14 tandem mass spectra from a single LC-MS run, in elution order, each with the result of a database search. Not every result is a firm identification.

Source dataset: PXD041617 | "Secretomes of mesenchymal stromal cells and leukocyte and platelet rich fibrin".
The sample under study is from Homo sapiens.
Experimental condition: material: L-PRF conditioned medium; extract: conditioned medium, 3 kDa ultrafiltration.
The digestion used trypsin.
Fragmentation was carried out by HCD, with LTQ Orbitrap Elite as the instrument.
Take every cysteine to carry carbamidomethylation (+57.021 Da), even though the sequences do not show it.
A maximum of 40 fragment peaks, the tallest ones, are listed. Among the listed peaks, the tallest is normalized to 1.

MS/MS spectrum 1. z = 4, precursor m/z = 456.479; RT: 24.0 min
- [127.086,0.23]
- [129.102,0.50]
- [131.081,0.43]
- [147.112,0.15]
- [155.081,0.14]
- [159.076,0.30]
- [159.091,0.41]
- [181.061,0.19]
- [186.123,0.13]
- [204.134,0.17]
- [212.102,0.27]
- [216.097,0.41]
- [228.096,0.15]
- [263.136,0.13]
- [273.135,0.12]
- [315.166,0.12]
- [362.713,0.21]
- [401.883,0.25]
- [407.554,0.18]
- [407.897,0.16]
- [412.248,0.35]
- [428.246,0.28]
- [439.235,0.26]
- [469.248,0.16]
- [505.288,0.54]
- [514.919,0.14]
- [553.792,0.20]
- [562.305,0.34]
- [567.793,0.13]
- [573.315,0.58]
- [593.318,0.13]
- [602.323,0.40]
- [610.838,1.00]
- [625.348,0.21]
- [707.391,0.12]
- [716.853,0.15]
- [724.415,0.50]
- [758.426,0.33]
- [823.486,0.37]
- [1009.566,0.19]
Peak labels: 610.84 y10++, 505.29 y8++, 724.42 y6, 129.10 y1-H2O, 131.08 a2, 216.10 internal SQ, 159.09 immonium W, 602.32 y10-NH3++, 823.49 y7, 412.25 y7++, 562.31 y9++, 159.08 b2, 212.10 internal PN, 625.35 y5, 362.71 y6++, 553.79 y9-NH3++, 1009.57 y8, 407.55 y10+++, 204.13 y2, 469.25 y4, 228.10 b3-H2O, 716.85 y12-NH3++, 147.11 y1, 186.12 y2-H2O, 315.17 y3-NH3, 707.39 y6-NH3
Putative IDs: {"GTSQNDPNWVVRHQGK": 0.99}

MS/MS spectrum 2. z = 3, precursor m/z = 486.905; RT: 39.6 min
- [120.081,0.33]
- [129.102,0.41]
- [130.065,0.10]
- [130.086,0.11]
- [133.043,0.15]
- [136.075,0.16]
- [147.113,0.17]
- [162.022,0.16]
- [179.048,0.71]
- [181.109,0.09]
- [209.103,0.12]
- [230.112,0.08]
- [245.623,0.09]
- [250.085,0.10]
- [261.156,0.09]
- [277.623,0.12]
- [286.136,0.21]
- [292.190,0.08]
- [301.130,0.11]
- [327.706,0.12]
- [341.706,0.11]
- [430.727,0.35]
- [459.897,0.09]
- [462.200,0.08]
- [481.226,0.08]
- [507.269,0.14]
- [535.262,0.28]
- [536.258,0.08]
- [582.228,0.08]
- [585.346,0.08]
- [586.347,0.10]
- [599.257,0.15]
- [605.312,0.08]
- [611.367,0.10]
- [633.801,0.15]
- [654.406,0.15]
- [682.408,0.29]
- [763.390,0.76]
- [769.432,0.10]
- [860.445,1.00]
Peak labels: none
Putative IDs: not identified

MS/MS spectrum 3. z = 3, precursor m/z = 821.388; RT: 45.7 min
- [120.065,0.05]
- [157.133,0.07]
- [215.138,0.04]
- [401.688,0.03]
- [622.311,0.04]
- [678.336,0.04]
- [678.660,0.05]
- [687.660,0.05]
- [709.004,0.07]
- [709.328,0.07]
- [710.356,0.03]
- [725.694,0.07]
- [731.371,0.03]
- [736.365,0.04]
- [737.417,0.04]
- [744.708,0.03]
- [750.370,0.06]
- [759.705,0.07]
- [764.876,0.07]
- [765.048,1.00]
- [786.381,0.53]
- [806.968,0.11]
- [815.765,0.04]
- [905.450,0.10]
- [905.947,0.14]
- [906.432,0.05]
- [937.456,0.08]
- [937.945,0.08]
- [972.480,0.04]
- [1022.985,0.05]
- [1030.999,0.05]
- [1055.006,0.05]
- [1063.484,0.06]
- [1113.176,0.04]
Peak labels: none
Putative IDs: unknown

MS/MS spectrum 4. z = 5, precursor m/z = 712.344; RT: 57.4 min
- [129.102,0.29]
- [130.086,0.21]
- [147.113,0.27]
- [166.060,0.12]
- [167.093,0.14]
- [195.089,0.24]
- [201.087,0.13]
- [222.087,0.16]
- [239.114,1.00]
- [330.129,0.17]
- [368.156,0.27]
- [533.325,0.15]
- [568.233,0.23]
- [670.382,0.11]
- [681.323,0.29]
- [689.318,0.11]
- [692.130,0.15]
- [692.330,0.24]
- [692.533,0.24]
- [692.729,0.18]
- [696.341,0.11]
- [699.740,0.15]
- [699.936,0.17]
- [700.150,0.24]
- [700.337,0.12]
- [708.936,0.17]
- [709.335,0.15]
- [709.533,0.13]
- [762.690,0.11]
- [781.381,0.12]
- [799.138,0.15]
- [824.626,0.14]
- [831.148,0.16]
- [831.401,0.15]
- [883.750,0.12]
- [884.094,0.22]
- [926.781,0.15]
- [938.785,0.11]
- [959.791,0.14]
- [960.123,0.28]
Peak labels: 239.11 b2, 681.32 b6, 129.10 y1-H2O, 960.12 y25+++ M+1, 368.16 b3, 147.11 y1, 692.33 y30^5 M+1, 692.53 y30^5 M+2, 568.23 b5, 130.09 y1-NH3, 692.73 y30^5 M+3, 708.94 precursor-NH3^5, 330.13 internal EAE, 926.78 y24+++, 692.13 y30^5, 533.33 y5, 959.79 y25+++, 201.09 internal EA, 883.75 y23+++, 762.69 b19+++, 670.38 y6
Putative IDs: {"THEAEIVEGENHTYCIRFVPAEM[Oxidation]GTHTVSVK": 0.90}

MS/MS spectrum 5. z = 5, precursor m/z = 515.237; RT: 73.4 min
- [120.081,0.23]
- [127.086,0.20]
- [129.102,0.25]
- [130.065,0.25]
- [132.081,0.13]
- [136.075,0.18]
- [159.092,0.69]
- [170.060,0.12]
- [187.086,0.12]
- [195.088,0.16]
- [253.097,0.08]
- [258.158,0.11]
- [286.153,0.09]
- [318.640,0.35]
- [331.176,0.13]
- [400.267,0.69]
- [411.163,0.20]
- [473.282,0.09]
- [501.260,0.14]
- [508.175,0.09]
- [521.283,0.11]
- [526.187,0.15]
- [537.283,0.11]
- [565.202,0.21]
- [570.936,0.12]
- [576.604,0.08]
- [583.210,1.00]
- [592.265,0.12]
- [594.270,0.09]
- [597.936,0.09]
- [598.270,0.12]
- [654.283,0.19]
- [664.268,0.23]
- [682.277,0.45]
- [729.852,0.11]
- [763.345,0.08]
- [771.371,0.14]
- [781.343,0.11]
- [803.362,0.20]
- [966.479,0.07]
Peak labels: 583.21 b6, 159.09 immonium W, 682.28 b7, 129.10 y1-H2O, 664.27 b7-H2O, 565.20 b6-H2O, 803.36 y12++, 411.16 b4, 654.28 a7, 136.08 immonium Y, 195.09 b2, 526.19 b5, 771.37 y12-CH4SO++, 598.27 y13+++ M+1, 258.16 internal VW-CO, 729.85 y11++, 537.28 y4, 781.34 b8, 508.18 b5-H2O, 597.94 y13+++, 286.15 internal VW, 473.28 y4-CH4SO, 763.35 b8-H2O, 966.48 y8-CH4SO
Putative IDs: {"HGTDDGVVWM[Oxidation]NWKGSWYSM[Oxidation]RK": 0.90}

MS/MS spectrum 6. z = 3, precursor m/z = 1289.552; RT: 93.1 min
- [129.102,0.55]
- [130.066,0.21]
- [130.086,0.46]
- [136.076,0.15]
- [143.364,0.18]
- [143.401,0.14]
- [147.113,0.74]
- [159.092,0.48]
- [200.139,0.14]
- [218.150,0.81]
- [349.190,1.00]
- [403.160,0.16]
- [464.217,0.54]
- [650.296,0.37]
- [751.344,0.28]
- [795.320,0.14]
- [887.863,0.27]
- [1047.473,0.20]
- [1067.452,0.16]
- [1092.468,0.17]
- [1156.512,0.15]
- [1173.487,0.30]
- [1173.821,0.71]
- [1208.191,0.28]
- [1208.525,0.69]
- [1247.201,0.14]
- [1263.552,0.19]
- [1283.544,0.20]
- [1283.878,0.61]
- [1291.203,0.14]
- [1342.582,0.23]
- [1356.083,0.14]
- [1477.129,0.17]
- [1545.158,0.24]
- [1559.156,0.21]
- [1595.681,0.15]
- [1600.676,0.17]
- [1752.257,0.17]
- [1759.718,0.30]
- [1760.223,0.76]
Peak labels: 349.19 y3, 218.15 y2, 1760.22 b29++ M+1, 147.11 y1, 1208.53 y30+++ M+1, 1283.88 precursor-NH3+++, 129.10 y1-H2O, 464.22 y4, 159.09 immonium W, 130.09 y1-NH3, 650.30 y5, 1759.72 b29++, 1208.19 y30+++, 751.34 y6, 887.86 b15++, 1342.58 y11, 1283.54 precursor-H2O+++, 1600.68 b27-NH3++, 1477.13 b25++, 403.16 internal TWD, 1156.51 y10, 136.08 immonium Y, 1356.08 b22++, 795.32 b13++, 200.14 y2-H2O
Putative IDs: {"EDGGGWWYNRCHAANPNGRYYWGGQYTWDMAK": 0.90}

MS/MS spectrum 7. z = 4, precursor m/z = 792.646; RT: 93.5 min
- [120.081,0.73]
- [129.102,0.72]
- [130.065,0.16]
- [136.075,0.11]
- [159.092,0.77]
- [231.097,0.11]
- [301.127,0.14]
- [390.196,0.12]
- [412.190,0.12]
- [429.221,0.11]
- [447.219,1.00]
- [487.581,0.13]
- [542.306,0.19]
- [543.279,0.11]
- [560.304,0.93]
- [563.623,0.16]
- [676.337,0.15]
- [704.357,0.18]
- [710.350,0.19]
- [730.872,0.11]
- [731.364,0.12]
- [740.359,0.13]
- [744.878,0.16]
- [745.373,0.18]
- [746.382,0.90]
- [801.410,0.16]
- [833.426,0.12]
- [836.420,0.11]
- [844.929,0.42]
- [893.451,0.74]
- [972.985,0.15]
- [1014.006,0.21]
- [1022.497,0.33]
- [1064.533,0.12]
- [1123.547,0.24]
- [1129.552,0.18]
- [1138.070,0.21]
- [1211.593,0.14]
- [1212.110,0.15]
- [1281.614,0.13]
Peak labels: 447.22 y4, 560.30 y5, 746.38 y6, 159.09 immonium W, 893.45 y7, 120.08 immonium F, 129.10 y1-H2O, 844.93 b14++, 1022.50 y8, 1123.55 y9, 1138.07 b20++, 1014.01 b18-H2O++, 542.31 b4, 745.37 b12++ M+1, 1129.55 b20-NH3++, 744.88 b12++, 801.41 b13++, 563.62 b14+++, 676.34 b11++, 1211.59 b21++, 301.13 internal NW, 740.36 y13++, 1281.61 y11, 412.19 b3-NH3, 731.36 y13-H2O++, 833.43 b6, 1064.53 b19-H2O++, 390.20 y3, 231.10 internal TE, 136.08 immonium Y, 836.42 b14-NH3++, 429.22 b3, 543.28 y5-NH3
Putative IDs: {"KNWIQYKEGFGHLSPTGTTEFWLGNEK": 0.99}

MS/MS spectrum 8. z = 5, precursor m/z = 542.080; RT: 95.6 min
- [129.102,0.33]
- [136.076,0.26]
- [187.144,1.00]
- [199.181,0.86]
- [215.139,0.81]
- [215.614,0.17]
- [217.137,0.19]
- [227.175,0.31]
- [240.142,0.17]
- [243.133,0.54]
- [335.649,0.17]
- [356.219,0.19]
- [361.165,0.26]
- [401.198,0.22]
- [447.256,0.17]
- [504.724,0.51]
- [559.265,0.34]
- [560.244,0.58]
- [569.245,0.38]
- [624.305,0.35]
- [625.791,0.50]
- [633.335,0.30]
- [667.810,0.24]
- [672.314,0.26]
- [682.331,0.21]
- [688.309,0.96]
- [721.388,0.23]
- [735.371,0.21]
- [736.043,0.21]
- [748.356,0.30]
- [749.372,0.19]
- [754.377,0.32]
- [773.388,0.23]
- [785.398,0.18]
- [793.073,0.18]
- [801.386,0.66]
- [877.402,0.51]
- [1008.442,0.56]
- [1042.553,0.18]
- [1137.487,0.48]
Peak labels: 560.24 y9-H2O++, 1008.44 y8, 504.72 y8++, 877.40 y7, 625.79 y10++, 1137.49 y9, 569.25 y9++, 129.10 y1-H2O, 633.34 y5, 748.36 y6, 361.17 internal RM[Oxidation]G, 682.33 y11++, 356.22 internal ELL, 447.26 y4
Putative IDs: {"ISQLTRM[Oxidation]GPTELLIEMEDWKGDK": 0.90}

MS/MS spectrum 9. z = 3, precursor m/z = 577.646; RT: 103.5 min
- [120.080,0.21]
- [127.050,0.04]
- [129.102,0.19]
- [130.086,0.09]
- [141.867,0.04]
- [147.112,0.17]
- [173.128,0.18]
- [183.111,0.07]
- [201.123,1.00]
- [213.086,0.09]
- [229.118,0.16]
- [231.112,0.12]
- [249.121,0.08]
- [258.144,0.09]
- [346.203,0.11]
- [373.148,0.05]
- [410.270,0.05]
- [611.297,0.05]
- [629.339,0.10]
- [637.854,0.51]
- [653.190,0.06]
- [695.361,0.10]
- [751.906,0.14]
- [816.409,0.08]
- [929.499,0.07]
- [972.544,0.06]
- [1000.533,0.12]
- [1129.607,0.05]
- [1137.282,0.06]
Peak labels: 201.12 a2, 637.85 y11++, 120.08 immonium F, 129.10 y1-H2O, 147.11 y1, 229.12 b2, 751.91 y13++, 346.20 y3, 629.34 y11-NH3++, 695.36 y12++, 130.09 y1-NH3, 258.14 y2-NH3, 213.09 internal DP
Putative IDs: {"DIIDPAFRASWIAQK": 0.90}

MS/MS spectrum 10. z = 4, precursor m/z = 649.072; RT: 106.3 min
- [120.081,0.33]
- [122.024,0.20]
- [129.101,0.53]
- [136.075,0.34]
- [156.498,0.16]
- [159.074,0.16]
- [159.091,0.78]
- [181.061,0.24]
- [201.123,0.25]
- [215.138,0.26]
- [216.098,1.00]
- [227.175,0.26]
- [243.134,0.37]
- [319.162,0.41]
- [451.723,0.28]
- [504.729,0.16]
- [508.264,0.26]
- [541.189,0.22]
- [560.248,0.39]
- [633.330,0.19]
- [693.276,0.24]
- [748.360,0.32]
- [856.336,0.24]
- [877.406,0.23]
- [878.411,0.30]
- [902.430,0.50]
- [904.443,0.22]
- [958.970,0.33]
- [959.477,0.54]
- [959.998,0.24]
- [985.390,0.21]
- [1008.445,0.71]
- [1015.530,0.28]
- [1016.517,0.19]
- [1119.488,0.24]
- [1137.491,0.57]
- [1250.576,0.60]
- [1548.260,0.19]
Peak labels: none
Putative IDs: unassigned

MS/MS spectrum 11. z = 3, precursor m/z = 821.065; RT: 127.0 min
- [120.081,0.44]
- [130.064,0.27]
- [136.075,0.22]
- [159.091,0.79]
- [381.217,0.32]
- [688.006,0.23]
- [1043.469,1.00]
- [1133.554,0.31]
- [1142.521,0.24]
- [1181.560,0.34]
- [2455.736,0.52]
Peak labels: 1043.47 y9, 159.09 immonium W, 120.08 immonium F, 1181.56 y19++, 381.22 y3, 1133.55 b9, 1142.52 y10, 136.08 immonium Y
Putative IDs: {"VPYIFRDNQWVGFDDVESFK": 0.90}

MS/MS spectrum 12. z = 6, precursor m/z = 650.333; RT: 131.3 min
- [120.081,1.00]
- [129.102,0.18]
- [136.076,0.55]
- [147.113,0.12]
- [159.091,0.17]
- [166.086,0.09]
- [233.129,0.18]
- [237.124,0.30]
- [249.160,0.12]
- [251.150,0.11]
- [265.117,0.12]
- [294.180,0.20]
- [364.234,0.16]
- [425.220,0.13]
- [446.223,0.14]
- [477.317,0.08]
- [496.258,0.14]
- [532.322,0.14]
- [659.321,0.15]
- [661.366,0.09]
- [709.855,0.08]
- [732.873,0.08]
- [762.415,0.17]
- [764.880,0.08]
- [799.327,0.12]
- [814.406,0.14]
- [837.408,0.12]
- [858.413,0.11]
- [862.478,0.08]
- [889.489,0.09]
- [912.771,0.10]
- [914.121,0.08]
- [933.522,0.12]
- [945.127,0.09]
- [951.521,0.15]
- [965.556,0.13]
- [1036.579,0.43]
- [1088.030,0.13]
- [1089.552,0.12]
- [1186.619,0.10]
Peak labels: 120.08 immonium F, 136.08 immonium Y, 294.18 y2, 129.10 y1-H2O, 159.09 immonium W, 364.23 b3, 951.52 b9, 659.32 y5, 496.26 y4, 425.22 y3, 147.11 y1, 933.52 b9-H2O, 858.41 y22+++, 251.15 b2, 912.77 y23+++, 945.13 y24+++, 862.48 b8-H2O, 477.32 b4
Putative IDs: {"IHLISTQSAIPYALRVELEDWNGRTSTADYAMFK": 0.90}

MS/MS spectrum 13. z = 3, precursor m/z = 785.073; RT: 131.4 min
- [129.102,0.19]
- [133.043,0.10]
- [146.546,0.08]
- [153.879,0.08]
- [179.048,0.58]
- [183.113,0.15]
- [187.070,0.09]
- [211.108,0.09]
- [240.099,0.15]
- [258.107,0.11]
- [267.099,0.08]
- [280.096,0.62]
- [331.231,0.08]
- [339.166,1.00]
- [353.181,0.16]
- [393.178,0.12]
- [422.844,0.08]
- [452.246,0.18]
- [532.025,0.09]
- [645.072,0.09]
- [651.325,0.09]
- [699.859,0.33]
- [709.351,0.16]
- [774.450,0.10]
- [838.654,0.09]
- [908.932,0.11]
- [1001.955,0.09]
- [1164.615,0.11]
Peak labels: none
Putative IDs: not identified

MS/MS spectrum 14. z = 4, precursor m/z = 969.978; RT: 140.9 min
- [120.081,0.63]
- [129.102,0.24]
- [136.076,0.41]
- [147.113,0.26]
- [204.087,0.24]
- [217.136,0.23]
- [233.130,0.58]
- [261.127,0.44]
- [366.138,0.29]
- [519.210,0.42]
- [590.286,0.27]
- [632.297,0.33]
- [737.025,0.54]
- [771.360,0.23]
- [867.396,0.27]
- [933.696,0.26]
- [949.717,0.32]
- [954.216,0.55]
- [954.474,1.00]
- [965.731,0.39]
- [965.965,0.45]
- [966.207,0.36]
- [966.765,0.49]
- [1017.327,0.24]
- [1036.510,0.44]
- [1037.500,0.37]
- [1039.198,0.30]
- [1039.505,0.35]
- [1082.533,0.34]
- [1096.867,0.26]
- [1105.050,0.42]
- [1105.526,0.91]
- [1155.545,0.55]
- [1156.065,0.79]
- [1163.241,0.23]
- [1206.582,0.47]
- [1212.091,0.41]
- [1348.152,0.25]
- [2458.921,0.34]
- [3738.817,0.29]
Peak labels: 233.13 a2, 1155.55 y19++, 737.03 y18+++, 1036.51 y17++, 261.13 b2, 519.21 b4, 1105.05 y18++, 1212.09 y20++, 136.08 immonium Y, 965.73 precursor-NH3++++, 1082.53 y27+++, 632.30 b5, 867.40 y7, 590.29 y5, 147.11 y1, 129.10 y1-H2O, 1163.24 y29+++
Putative IDs: {"M[Oxidation]LEEIMKYEASILTHDSSIRYLQEIYNSNNQK": 0.90}